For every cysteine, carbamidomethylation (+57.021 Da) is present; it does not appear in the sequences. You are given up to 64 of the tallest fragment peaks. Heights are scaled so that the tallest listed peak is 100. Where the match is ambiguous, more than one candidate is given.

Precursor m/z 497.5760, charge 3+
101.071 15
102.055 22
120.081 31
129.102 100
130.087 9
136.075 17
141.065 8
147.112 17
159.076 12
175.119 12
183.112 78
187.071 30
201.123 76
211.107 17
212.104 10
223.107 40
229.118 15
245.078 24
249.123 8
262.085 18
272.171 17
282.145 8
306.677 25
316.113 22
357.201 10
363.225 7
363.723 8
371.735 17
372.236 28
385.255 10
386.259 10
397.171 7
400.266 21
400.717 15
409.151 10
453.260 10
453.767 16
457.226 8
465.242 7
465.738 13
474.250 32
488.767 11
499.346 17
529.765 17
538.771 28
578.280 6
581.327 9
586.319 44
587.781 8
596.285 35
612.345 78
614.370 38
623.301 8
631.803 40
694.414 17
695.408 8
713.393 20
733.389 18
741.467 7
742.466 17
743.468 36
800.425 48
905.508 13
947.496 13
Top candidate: EVADEFSTPDKPR
Est. probability: 99%
Other possibilities: n/a
Modifications: none; Molecular formula: C64H99N17O24; Mass error: +0.9 ppm; Explained intensity: 50%; Measured neutral mass: 1489.706 Da; Residues whose order the peaks leave open: E1-V2, P9-D10
Fragment annotation:
102.055,a1
120.081,Imm-F
159.076,internal-AD-CO
175.119,y1
187.071,internal-AD
201.123,a2
211.107,b2-H2O
229.118,b2
245.078,internal-DE
272.171,y2
282.145,b3-H2O
306.677,y5(2+)
316.113,internal-ADE
357.201,y6(2+)
397.171,b4-H2O
400.266,y3
400.717,y7(2+)
465.242,y8-H2O(2+)
465.738,y8-NH3(2+)
474.250,y8(2+)
529.765,y9-H2O(2+)
538.771,y9(2+)
596.285,y10(2+)
612.345,y5
631.803,y11(2+)
713.393,y6
800.425,y7
947.496,y8

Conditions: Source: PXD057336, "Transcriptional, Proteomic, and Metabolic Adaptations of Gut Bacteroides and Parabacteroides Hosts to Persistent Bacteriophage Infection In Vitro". The protein sample was treated with trypsin for digestion. Peptides were fragmented with HCD and the spectra were recorded on Orbitrap Exploris 480.